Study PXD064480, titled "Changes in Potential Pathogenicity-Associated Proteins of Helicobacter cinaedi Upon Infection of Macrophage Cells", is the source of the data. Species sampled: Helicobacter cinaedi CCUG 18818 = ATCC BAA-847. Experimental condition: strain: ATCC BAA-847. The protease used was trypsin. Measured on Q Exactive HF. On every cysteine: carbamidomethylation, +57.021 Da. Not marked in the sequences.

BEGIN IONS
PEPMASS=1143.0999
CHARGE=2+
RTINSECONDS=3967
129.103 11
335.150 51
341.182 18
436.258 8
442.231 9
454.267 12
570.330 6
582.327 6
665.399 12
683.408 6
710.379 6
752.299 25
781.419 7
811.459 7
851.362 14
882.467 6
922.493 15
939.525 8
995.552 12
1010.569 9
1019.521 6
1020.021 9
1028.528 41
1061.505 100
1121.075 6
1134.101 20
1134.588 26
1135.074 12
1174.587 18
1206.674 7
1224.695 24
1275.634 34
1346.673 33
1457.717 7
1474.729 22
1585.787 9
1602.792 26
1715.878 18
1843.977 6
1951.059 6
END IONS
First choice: TPDKLQQATLPIVSNTDCRK
How sure: about even
Other contenders: nothing close
Neutral mass: 2284.185 Da
Matched peaks: 129.103 (y1-H2O); 442.231 (b4); 882.467 (b8); 922.493 (y16(2+)); 1134.101 (parent-H2O(2+)); 1134.588 (parent-NH3(2+)); 1457.717 (y13-NH3); 1585.787 (y14-NH3); 1843.977 (y16)